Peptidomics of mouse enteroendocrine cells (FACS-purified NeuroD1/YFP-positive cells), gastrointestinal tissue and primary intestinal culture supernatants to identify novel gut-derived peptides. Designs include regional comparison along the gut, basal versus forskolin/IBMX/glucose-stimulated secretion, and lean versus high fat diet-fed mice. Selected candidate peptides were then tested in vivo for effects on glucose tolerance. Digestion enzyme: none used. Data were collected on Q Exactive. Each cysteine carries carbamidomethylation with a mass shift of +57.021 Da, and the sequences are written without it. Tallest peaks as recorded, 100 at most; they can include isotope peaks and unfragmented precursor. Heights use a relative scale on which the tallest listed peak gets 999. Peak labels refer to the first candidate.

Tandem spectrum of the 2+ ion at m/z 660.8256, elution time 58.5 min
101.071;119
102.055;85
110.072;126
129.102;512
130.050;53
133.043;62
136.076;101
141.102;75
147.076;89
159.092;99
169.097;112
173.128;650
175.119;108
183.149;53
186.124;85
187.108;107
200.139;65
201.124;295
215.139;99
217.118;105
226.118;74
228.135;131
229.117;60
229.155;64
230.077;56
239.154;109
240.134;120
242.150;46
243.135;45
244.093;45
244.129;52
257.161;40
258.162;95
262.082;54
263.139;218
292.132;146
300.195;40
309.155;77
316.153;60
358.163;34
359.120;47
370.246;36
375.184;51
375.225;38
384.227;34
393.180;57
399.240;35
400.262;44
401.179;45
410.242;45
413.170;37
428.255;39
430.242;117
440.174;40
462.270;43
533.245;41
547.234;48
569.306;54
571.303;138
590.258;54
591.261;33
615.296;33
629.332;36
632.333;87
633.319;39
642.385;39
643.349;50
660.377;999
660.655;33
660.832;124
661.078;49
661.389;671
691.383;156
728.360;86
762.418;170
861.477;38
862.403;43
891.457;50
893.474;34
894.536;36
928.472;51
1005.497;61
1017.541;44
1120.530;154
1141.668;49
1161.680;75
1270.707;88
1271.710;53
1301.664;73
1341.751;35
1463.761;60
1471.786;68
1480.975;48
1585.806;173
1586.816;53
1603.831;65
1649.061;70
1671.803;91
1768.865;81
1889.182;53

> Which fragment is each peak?
* 102.055 = imm(E)
* 133.043 = imm(C(cam))
* 173.128 = a2
* 201.124 = b2
* 257.161 = AGK internal
* 292.132 = y2
* 316.153 = b3
* 359.120 = DNE internal
* 370.246 = AGKI internal
* 393.180 = y3
* 413.170 = b4-NH3
* 691.383 = y6
* 762.418 = y7
* 891.457 = y8
* 928.472 = b9
* 1005.497 = y9
* 1120.530 = y10

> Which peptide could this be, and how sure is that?
TVDNEAGKITCL (confidence 0.99)